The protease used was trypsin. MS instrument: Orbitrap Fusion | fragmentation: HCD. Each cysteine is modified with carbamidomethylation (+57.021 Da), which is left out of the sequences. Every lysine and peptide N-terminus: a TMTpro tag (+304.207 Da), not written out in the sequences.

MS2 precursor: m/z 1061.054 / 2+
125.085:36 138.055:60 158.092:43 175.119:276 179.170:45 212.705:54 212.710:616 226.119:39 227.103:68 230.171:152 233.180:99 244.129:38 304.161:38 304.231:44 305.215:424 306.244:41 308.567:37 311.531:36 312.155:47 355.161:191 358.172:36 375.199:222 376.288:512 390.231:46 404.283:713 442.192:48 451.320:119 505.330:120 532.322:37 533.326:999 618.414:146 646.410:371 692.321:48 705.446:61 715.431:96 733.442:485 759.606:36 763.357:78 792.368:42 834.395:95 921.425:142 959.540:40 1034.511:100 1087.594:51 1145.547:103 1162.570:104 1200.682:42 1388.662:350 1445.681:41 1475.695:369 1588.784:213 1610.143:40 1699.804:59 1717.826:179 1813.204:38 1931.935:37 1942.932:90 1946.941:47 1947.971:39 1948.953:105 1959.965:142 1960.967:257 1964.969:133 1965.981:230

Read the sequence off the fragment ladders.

Precursor at m/z 1061.054 and 2+, hence neutral mass 2120.093 Da.

Beginning at water plus a proton (19.018), read the y ions from the C-terminus:
y1 175.119: +156.101 = R
y2 304.161: +129.042 = E
y3 375.199: +71.038 = A
y 692.321: +317.122 = perhaps M + W (order unknown)
y 763.357: +71.036 = A
y 834.395: +71.038 = A
y 921.425: +87.030 = S
y 1034.511: +113.086 = L/I
y 1162.570: +128.059 = Q
y 1388.662: +226.092 = perhaps E + P (order unknown)
y 1475.695: +87.033 = S
y 1588.784: +113.089 = L/I
y 1717.826: +129.042 = E
Step from the final y ion to the whole peptide (MH+): 403.27 = V with the terminal +304.21

From a start of one proton (1.007), the b ions read from the N-terminal end:
b1 404.283: +403.276 = V with the terminal +304.21
b2 533.326: +129.043 = E
b3 646.410: +113.084 = L/I
b4 733.442: +87.032 = S
b6 959.540: +226.098 = perhaps E + P (order unknown)
b7 1087.594: +128.054 = Q
b8 1200.682: +113.088 = L/I

Sequence with mass gaps: VELS[226.098]QLSAA[317.122]AER. Each L may be isoleucine.

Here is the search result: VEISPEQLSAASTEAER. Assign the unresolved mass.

Gap 226.098 -> PE (226.095)
Gap 317.122 -> STE (317.122)
Peptide mass: 2120.092 Da (calculated).

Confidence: confident
Labelled peaks: {"175.119": "y1", "304.161": "y2", "375.199": "y3", "692.321": "y6", "763.357": "y7", "834.395": "y8", "921.425": "y9", "1034.511": "y10", "1162.570": "y11", "1388.662": "y13", "1475.695": "y14", "1588.784": "y15", "1717.826": "y16", "404.283": "b1", "533.326": "b2", "646.410": "b3", "733.442": "b4", "959.540": "b6", "1087.594": "b7", "1200.682": "b8", "158.092": "y1-17", "358.172": "y3-17", "1145.547": "y11-17", "1699.804": "y16-18", "715.431": "b4-18", "376.288": "a1", "505.330": "a2", "618.414": "a3", "705.446": "a4", "227.103": "internal PE", "355.161": "internal PEQ", "442.192": "internal SPEQ", "305.215": "intact tag"}